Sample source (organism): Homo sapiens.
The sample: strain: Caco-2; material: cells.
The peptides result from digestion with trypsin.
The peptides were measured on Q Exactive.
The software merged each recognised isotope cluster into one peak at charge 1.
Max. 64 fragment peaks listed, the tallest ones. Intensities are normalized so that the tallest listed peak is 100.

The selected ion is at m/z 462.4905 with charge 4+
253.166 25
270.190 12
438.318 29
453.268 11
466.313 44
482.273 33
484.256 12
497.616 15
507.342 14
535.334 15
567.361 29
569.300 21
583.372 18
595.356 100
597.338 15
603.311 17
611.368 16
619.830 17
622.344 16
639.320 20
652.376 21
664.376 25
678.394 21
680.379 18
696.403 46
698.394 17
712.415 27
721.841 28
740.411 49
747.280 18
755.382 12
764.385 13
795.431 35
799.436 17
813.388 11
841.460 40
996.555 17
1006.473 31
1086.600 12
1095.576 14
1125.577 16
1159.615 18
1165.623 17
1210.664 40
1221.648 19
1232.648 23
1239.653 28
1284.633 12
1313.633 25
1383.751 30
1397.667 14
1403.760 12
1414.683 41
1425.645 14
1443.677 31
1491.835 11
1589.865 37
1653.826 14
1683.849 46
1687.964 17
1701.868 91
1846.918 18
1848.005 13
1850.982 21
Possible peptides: none found